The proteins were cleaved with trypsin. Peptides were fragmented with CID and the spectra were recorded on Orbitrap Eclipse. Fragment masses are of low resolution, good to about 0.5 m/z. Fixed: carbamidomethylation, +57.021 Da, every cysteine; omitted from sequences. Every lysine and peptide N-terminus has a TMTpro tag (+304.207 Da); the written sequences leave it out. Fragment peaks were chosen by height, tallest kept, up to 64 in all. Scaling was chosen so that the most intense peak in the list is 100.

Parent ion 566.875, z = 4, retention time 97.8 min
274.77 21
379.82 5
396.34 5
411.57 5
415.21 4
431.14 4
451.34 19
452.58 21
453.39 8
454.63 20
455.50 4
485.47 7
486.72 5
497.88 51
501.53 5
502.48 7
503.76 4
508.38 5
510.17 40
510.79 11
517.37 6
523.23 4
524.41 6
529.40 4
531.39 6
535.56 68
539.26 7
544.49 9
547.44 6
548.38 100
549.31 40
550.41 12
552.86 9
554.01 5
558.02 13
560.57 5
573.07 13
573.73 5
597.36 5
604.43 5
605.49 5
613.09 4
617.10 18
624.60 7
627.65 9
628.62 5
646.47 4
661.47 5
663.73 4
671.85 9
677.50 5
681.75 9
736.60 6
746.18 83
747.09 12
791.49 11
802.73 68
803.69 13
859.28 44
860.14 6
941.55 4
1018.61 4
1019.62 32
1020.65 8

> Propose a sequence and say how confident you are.
KGIVLLEELLPK
P(correct): 99%

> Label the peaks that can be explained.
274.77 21 y2++
379.82 5 unknown
396.34 5 unknown
411.57 5 unknown
415.21 4 unknown
431.14 4 unknown
451.34 19 y1
452.58 21 y5++
453.39 8 unknown
454.63 20 b3++
455.50 4 unknown
485.47 7 unknown
486.72 5 unknown
497.88 51 unknown
501.53 5 unknown
502.48 7 unknown
503.76 4 unknown
508.38 5 unknown
510.17 40 unknown
510.79 11 unknown
517.37 6 unknown
523.23 4 unknown
524.41 6 unknown
529.40 4 unknown
531.39 6 y2-NH3
535.56 68 unknown
539.26 7 unknown
544.49 9 unknown
547.44 6 unknown
548.38 100 y2
549.31 40 y2 M+1
550.41 12 unknown
552.86 9 unknown
554.01 5 unknown
558.02 13 unknown
560.57 5 unknown
573.07 13 unknown
573.73 5 unknown
597.36 5 unknown
604.43 5 unknown
605.49 5 unknown
613.09 4 unknown
617.10 18 b6++
624.60 7 unknown
627.65 9 unknown
628.62 5 unknown
646.47 4 unknown
661.47 5 y3
663.73 4 unknown
671.85 9 unknown
677.50 5 unknown
681.75 9 b7++
736.60 6 unknown
746.18 83 b8++
747.09 12 unknown
791.49 11 unknown
802.73 68 b9++
803.69 13 unknown
859.28 44 b10++
860.14 6 unknown
941.55 4 unknown
1018.61 4 unknown
1019.62 32 unknown
1020.65 8 unknown

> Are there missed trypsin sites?
Missed after K1; count 1.

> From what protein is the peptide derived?
Mitochondrial fission 1 protein (FIS1, Q9Y3D6), residues 53 to 64.